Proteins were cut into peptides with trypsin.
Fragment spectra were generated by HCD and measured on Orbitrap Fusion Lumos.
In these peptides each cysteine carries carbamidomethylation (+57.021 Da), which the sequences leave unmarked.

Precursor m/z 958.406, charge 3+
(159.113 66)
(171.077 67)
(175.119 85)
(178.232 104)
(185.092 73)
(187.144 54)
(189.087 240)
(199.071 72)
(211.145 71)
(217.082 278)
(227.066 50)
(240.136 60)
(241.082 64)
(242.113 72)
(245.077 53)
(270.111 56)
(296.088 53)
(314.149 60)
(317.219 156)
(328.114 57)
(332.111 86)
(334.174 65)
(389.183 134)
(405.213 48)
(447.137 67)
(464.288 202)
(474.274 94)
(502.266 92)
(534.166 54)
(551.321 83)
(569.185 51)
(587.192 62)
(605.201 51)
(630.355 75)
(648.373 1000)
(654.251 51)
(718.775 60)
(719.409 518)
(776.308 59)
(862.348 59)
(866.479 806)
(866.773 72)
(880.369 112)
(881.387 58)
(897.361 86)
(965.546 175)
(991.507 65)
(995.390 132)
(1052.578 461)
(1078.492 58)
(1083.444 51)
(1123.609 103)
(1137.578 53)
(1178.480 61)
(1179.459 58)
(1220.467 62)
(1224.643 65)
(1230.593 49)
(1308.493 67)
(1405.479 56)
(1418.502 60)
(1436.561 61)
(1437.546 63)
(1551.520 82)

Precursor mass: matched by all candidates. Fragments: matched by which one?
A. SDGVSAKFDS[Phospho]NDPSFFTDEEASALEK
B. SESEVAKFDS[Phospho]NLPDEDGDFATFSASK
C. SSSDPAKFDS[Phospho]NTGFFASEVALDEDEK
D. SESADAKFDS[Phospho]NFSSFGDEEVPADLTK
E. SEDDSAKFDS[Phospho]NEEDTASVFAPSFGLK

Chosen: E (SEDDSAKFDS[Phospho]NEEDTASVFAPSFGLK). Matching b and y ions: 0 for A, 1 for B, 0 for C, 1 for D and 18 for E.

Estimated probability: 99%
Matched peaks:
* 159.113 = y3++
* 185.092 = internal PS
* 189.087 = a2+
* 199.071 = b2-H2O+
* 217.082 = b2+
* 227.066 = internal ED-H2O
* 245.077 = internal ED
* 317.219 = y3+
* 332.111 = b3+
* 334.174 = internal SVF
* 389.183 = internal PSFG
* 405.213 = internal ASVF
* 447.137 = b4+
* 464.288 = y4+
* 474.274 = y9-H2O++
* 502.266 = internal PSFGL
* 534.166 = b5+
* 551.321 = y5+
* 587.192 = b6-H2O+
* 605.201 = b6+
* 630.355 = y6-H2O+
* 648.373 = y6+
* 654.251 = b12-H3PO4++
* 718.775 = b13-H3PO4++
* 719.409 = y7+
* 866.479 = y8+
* 880.369 = b8+
* 965.546 = y9+
* 995.390 = b9+
* 1052.578 = y10+
* 1123.609 = y11+
* 1405.479 = b12+